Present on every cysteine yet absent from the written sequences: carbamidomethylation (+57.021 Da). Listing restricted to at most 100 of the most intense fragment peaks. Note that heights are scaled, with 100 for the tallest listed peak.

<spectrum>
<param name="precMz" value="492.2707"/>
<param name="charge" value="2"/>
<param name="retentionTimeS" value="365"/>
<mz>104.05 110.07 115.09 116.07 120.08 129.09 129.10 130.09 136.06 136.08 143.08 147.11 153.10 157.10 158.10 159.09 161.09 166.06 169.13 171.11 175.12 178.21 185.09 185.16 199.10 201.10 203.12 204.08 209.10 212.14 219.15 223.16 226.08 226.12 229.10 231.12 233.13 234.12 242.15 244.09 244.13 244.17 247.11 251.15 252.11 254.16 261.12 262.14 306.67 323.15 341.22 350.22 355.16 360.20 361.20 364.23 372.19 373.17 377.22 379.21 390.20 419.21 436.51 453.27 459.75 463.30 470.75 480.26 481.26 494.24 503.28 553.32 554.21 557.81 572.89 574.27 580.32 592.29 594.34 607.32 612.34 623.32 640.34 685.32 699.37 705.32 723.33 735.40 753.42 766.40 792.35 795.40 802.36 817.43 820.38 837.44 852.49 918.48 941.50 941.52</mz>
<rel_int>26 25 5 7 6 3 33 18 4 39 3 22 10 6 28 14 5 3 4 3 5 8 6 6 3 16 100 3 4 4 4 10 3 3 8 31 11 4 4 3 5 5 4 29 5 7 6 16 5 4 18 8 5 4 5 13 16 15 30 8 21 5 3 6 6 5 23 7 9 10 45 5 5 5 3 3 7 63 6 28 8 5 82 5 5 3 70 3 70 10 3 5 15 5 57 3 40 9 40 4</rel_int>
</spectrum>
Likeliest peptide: MVLHIQDK
Reliability: 99%
Mods: none; Chemical formula: C43H74N12O12S; Theoretical neutral mass: 982.5270 Da; Mass error: -0.1 ppm; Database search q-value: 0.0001; Order not shown by the fragments: none
Fragment annotation: immonium M = 104.05, immonium H = 110.07, y_1-H2O = 129.10, y_1-NH3 = 130.09, y_1 = 147.11, a_2 = 203.12, int. LH-CO = 223.16, b_2 = 231.12, int. IQ = 242.15, int. QD = 244.09, y_2-H2O = 244.13, int. LH = 251.15, y_2 = 262.14, int. VLH = 350.22, int. LHI = 364.23, y_3-H2O = 372.19, y_3-NH3 = 373.17, y_6^2 = 377.22, int. HIQ = 379.21, y_3 = 390.20, a_4 = 453.27, int. VLHI = 463.30, b_4 = 481.26, int. HIQD = 494.24, y_4 = 503.28, b_5 = 594.34, y_5-NH3 = 623.32, y_5 = 640.34, y_6 = 753.42, y_7 = 852.49

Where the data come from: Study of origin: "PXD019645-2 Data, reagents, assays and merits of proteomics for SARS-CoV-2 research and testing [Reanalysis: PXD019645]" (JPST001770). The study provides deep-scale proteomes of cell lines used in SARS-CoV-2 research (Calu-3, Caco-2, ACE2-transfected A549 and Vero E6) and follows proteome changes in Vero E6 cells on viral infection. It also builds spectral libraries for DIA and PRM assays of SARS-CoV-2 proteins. Proteins were digested with trypsin. Acquisition was done on Orbitrap Fusion Lumos.